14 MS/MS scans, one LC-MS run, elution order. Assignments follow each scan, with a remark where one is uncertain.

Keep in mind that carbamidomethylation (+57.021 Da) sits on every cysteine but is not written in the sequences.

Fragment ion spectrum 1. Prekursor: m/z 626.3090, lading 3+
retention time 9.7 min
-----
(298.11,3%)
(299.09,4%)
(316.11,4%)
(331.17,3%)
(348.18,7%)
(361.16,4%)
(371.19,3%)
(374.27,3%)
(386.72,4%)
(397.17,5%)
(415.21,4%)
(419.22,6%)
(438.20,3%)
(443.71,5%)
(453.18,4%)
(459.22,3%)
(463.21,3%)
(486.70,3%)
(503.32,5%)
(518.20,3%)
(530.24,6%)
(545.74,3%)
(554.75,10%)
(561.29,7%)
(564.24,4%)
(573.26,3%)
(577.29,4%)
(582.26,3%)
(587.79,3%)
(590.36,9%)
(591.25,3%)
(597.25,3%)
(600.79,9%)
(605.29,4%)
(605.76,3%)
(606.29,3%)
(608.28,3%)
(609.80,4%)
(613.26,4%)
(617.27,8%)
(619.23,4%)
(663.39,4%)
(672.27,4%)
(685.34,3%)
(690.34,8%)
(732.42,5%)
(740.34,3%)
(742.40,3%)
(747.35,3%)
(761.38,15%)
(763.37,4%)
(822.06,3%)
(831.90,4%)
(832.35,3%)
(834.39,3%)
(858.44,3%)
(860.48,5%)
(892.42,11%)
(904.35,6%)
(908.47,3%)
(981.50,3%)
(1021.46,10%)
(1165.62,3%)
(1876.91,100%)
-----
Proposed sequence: SKEEN[+0.9840]GEELQAASEVKK
Confidence: 0.70
What each peak is:
374.27	y3
503.32	y4
564.24	b10-18(2+)
573.26	b10(2+)
590.36	y5
732.42	y7
860.48	y8
904.35	b8
1876.91	parent

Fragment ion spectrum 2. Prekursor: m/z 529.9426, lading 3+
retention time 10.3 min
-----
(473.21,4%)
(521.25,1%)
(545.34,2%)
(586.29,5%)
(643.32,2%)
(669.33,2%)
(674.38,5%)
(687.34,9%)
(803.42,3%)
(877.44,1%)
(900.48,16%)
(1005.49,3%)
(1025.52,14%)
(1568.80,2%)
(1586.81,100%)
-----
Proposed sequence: GSRGDLTPEELKER at M+1
Confidence: 0.90
PTMs: none
Cleavages seen: 6 of 13
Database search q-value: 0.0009
What each peak is:
473.21	b5
545.34	y4
586.29	b6
669.33	b7-18
674.38	y5
687.34	b7
803.42	y6
900.48	y7
1586.81	parent

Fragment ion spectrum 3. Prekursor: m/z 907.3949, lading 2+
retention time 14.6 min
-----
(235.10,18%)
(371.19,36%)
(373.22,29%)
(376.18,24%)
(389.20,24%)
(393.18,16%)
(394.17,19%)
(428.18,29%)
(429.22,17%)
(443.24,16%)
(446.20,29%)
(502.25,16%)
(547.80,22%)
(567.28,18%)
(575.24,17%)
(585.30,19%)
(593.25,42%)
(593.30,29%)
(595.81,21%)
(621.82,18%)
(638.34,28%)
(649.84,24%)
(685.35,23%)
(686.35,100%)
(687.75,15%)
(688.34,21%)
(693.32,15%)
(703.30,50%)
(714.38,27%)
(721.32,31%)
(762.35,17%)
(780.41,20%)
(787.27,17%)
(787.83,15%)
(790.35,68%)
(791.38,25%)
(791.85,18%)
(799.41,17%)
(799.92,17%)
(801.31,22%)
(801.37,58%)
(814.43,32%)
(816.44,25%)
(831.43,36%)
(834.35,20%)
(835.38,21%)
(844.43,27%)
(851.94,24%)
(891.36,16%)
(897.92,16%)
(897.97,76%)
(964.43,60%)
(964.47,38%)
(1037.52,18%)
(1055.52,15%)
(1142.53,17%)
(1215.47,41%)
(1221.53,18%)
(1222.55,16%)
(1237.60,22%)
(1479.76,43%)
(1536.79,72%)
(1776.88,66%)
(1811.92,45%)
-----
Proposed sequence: SFGTAEQEYDSPETPR
Confidence: 0.99
PTMs: none
Mass error: -2.7 ppm
Cleavages seen: 9 of 15
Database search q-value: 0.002
What each peak is:
373.22	y3
393.18	b4
446.20	b5-18
575.24	b6-18
593.25	b6
686.35	y6
693.32	a7
703.30	b7-18
721.32	b7
790.35	y14(2+)
801.37	y7
964.43	y8
1215.47	b11
1221.53	y10

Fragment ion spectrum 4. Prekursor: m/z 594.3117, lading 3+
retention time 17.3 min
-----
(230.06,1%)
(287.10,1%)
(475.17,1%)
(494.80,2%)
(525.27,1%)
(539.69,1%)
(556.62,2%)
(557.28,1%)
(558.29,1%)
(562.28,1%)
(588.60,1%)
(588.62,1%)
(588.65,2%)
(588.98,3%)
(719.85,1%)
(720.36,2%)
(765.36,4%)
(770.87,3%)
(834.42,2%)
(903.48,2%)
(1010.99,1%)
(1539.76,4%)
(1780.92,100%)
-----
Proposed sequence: LKTDKPYGIN[+0.9840]GSMSLR
Confidence: 0.70
What each peak is:
588.65	parent-17(3+)
719.85	y13(2+)
765.36	y7
834.42	y15(2+)
903.48	b8
1539.76	y14
1780.92	parent

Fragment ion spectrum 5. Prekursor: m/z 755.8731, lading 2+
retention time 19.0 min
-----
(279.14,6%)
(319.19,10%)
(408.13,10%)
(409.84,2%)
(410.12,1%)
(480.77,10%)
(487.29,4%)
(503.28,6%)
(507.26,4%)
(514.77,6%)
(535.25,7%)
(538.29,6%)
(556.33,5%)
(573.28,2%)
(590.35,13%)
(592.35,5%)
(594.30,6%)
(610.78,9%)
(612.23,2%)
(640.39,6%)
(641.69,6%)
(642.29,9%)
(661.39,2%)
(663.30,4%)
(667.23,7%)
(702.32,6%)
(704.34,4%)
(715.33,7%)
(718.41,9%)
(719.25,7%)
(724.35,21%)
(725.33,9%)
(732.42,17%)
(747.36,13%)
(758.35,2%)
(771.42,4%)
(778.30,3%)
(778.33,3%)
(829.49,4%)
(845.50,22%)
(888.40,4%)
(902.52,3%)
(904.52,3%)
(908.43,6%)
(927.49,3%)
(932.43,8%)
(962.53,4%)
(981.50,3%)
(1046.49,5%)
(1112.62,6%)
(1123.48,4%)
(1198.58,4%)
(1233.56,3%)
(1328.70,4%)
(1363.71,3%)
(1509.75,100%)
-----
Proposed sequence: M[+15.9949]MEEQIAAGTLTAK at M+1
Confidence: 0.55
Other possibilities: MM[+15.9949]EEQIAAGTLTAK at M+1, probability 0.35
Protein: Pre-mRNA-processing protein 40A isoform X1 (LOC107826429, A0AC58RYF3)
What each peak is for the leading candidate:
408.13	b3
487.29	y10(2+)
590.35	y6
661.39	y7
732.42	y8
778.30	b6
845.50	y9

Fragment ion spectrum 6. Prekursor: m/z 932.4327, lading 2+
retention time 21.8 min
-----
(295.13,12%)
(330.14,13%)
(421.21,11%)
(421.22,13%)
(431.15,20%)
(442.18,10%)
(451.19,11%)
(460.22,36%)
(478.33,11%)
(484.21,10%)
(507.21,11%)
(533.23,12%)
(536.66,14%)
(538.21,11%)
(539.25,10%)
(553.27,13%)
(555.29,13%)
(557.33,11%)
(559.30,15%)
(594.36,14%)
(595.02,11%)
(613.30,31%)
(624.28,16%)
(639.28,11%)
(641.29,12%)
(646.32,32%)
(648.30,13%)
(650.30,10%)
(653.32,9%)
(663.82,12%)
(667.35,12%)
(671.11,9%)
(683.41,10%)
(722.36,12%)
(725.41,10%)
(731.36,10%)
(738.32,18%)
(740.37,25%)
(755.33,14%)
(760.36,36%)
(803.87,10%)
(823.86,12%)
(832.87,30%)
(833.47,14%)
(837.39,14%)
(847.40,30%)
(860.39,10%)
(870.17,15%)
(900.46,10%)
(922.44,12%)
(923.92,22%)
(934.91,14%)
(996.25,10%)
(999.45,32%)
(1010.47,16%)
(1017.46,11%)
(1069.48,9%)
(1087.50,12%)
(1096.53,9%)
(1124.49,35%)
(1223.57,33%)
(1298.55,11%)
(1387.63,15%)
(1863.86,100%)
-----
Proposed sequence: SLGYGYVNYSNP[+15.9949]TDAAR
Confidence: 0.70
What each peak is:
421.21	b4
460.22	b5-18
613.30	a6
641.29	b6
646.32	y6
722.36	b7-18
740.37	b7
760.36	y7
803.87	y14(2+)
823.86	y15-17(2+)
837.39	b8-17
847.40	y8
923.92	parent-17(2+)
999.45	b9-18
1010.47	y9
1017.46	b9
1124.49	y10
1223.57	y11
1863.86	parent

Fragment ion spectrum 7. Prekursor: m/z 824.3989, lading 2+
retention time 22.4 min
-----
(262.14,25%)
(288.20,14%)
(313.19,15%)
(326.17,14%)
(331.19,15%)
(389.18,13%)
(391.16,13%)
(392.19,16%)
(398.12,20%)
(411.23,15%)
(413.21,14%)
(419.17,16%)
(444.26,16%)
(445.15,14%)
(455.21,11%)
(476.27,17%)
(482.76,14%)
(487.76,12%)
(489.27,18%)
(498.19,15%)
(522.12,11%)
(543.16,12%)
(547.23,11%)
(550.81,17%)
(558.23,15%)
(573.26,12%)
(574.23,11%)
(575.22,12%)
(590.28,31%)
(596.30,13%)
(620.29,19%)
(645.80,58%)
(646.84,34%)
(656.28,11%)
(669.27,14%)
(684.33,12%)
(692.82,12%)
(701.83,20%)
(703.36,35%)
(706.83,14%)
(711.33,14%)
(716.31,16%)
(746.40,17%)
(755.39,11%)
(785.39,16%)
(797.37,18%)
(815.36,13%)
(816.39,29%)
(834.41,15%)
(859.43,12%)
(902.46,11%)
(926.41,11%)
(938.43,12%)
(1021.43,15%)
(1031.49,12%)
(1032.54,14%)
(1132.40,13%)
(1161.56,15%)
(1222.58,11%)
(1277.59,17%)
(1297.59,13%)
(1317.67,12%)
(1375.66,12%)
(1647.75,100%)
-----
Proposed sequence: N[+0.9840]GVVDETVELQAEDK at M+1
Confidence: 0.75
Other possibilities: NGVVDETVELQAEDK at M+2, probability 0.10
What each peak is for the leading candidate:
262.14	y2
573.26	y5-17
590.28	y5
703.36	y6
716.31	b7
797.37	b8-18
926.41	b9-18
1032.54	y9
1161.56	y10
1375.66	y12

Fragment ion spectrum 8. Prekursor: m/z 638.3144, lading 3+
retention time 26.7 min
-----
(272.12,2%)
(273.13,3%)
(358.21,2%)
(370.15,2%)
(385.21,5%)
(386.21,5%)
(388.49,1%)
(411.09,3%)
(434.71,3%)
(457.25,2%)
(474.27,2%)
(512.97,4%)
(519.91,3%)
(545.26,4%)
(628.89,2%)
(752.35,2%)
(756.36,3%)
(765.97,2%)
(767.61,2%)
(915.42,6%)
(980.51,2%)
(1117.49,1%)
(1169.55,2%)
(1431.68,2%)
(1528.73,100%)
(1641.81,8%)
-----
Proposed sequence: N[+0.9840]GVIPADKTTYDYLEGR
Confidence: 0.90
PTMs: deamidation on N1
Mass error: -0.0 ppm
Cleavages seen: 6 of 16
What each peak is:
272.12	b3
385.21	b4
474.27	y4
752.35	y6
756.36	y13-17(2+)
915.42	y7
980.51	b10-18
1431.68	y12
1528.73	y13
1641.81	y14

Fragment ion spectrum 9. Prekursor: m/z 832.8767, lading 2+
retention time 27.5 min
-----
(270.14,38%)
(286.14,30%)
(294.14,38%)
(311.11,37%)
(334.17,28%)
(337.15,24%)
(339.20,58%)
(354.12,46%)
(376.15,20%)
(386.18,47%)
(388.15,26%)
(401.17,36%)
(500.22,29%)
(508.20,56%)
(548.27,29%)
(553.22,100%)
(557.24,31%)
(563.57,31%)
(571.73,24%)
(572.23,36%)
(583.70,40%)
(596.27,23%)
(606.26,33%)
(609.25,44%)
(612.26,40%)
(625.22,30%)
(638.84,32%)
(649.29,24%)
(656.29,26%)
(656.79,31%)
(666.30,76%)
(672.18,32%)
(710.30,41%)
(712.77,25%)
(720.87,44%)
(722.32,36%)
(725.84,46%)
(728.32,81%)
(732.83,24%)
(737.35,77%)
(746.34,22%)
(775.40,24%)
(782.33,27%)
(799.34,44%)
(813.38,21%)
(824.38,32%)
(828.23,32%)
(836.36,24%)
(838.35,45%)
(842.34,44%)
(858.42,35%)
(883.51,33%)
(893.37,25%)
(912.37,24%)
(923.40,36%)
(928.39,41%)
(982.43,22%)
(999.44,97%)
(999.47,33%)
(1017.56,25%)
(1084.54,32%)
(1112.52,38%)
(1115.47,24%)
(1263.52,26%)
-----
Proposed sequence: EAALGDANADAIN[+0.9840]TGNF
Confidence: 0.40
Other possibilities: EAALGDANADAINTGN[+0.9840]F, probability 0.25
What each peak is for the leading candidate:
337.15	y3
553.22	y5
649.29	y6-17
666.30	y6
737.35	y7
813.38	b9
923.40	y9
928.39	b10
999.44	b11
1112.52	b12
1263.52	y13-17

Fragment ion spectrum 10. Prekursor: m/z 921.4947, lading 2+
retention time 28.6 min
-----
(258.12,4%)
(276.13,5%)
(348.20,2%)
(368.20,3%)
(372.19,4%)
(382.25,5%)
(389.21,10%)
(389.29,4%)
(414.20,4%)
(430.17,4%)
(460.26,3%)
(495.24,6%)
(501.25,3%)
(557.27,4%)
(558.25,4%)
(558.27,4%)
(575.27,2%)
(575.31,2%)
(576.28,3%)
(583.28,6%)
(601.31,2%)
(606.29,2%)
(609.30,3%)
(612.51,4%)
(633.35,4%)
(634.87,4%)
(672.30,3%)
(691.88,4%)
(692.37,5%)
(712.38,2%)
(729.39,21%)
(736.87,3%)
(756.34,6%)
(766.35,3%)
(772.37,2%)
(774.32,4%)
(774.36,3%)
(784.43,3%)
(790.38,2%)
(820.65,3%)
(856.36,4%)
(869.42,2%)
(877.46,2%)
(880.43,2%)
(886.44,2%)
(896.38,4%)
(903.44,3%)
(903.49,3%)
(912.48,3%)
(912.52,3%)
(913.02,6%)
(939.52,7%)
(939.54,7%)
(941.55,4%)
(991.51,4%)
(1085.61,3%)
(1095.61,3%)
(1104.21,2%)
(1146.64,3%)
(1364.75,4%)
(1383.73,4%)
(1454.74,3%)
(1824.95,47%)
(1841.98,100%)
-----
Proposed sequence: QFLAN[+0.9840]GGTLPLPGGENKK
Confidence: 0.85
PTMs: deamidation on N5
Mass error: +3.5 ppm
Cleavages seen: 7 of 17
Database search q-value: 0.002
What each peak is:
372.19	b3-17
389.21	b3
460.26	b4
557.27	b5-18
558.25	b5-17
575.27	b5
575.31	y5
672.30	b7-17
691.88	y14(2+)
692.37	y14(2+) iso1
729.39	y7
772.37	b8-18
790.38	b8
886.44	b9-17
903.44	b9
912.48	parent-18(2+)
939.52	y9
1841.98	parent

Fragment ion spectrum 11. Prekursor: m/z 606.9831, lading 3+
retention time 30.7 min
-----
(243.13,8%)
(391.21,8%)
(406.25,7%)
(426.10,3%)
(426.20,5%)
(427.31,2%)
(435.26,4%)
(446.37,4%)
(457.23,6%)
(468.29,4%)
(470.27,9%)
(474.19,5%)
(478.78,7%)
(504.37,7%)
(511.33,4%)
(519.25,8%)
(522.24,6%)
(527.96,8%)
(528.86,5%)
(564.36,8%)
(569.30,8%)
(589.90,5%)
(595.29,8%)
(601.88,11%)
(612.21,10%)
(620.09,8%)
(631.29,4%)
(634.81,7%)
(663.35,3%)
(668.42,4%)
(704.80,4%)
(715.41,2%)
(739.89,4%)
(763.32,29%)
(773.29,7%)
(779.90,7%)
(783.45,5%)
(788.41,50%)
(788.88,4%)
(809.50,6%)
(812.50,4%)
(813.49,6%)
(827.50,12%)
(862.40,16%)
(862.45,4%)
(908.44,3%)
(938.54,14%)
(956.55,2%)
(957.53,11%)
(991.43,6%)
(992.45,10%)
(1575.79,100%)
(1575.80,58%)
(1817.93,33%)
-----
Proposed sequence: ELPLKFVEVDEEQSR at M+1
Confidence: 0.90
PTMs: none
Cleavages seen: 6 of 14
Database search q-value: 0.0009
What each peak is:
243.13	b2
435.26	b4-18
474.19	int(EEQS)
478.78	b8(2+)
519.25	y4
739.89	y12(2+)
763.32	y6
779.90	y13-17(2+)
788.41	y13(2+)
809.50	b7-18
827.50	b7
862.40	y7
938.54	b8-18
956.55	b8
991.43	y8
992.45	y8 iso1
1575.80	y13
1817.93	parent

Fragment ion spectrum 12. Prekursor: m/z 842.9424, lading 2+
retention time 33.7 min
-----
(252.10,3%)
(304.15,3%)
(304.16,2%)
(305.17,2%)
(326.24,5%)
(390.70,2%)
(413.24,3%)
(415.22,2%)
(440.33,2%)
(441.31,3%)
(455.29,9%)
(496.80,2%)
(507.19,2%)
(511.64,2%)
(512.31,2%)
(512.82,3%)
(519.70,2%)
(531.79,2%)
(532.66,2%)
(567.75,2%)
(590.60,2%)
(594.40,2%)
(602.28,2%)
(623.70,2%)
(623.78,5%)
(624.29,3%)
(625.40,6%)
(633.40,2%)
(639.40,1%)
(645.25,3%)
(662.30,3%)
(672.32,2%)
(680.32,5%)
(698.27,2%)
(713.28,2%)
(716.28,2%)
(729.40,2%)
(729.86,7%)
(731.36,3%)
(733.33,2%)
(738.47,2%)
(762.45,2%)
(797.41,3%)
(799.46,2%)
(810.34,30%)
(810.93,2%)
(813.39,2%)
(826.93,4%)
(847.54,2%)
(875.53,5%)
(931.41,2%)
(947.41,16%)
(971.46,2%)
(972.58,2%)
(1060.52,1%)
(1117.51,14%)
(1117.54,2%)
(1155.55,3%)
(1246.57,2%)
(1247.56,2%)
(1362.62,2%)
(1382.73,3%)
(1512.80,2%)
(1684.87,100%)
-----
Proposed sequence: unknown

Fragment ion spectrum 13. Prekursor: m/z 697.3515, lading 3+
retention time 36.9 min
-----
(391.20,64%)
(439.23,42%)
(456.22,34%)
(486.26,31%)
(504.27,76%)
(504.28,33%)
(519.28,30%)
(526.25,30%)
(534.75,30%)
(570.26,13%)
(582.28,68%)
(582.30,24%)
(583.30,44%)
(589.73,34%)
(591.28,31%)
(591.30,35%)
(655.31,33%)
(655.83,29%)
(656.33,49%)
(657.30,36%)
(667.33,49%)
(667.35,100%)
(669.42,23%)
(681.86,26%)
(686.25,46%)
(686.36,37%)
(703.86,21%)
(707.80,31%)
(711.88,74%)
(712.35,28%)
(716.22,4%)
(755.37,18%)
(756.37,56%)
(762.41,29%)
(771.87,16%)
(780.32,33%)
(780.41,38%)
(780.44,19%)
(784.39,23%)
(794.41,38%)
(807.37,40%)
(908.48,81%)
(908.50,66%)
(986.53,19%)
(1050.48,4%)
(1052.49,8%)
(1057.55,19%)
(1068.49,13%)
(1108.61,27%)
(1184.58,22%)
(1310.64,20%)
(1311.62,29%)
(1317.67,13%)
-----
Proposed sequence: DRPDLSAPESLQLYLDTR at M+1
Confidence: 0.85
PTMs: none
Cleavages seen: 8 of 17
What each peak is:
391.20	y3
486.26	y4-18
504.28	y4
534.75	b10(2+)
582.28	b11-18(2+)
591.30	b11(2+)
655.31	b12(2+)
667.35	y5
711.88	b13(2+)
755.37	b7
756.37	b7 iso1
762.41	y6-18
780.41	y6
784.39	b14-18(2+)
794.41	y14-18(2+)
908.48	y7
1050.48	b10-18
1068.49	b10
1108.61	y9
1317.67	y11-17

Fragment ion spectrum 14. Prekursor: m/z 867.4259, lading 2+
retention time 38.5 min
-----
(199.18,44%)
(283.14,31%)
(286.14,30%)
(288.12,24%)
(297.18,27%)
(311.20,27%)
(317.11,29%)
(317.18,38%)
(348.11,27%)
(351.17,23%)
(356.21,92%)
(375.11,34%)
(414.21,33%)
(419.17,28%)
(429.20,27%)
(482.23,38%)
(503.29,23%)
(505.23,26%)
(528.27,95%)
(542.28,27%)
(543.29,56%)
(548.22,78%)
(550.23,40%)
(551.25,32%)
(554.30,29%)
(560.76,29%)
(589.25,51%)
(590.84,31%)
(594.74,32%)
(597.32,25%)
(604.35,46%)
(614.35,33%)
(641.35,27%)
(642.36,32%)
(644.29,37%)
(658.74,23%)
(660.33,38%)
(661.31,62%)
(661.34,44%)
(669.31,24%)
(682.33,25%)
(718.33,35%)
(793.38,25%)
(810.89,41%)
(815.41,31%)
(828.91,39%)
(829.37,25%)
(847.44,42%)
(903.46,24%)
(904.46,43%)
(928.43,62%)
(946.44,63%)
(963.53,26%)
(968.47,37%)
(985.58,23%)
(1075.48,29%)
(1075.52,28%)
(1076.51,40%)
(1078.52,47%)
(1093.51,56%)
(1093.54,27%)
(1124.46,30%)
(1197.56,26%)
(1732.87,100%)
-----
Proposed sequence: ILEGEVFDAVLDNN[+0.9840]GK
Confidence: 0.45
Other possibilities: ILEGEVFDAVLDN[+0.9840]NGK, probability 0.15
What each peak is for the leading candidate:
199.18	a2
356.21	b3
429.20	int(LEGE)
542.28	b5
548.22	y5
641.35	b6
644.29	y6-17
661.31	y6
810.89	y15(2+)
903.46	b8
928.43	y9-18
946.44	y9
1075.52	y10-18
1093.51	y10

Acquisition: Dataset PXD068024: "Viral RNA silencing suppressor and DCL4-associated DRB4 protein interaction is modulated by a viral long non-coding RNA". Taxon: Nicotiana benthamiana. The study searches for host protein partners of the beet necrotic yellow vein virus silencing suppressor p14 in Nicotiana benthamiana leaves. Partners were captured by anti-Flag immunoprecipitation of transiently expressed Flag-p14 (against untagged p14) and by TurboID proximity labelling of TurboID-EYFP-p14 (against TurboID-EYFP), three biological replicates per construct, followed by LC-MS/MS. Sample details: material: leaf; treatment: TurboID-EYFP-p14 (bait); extract: streptavidin enrichment of biotinylated proteins; dose: 200 µM biotin; time: 40 h post-infiltration plus 6 h biotin; method: timsTOF Pro 2, DDA. Proteins were subjected to digestion with trypsin.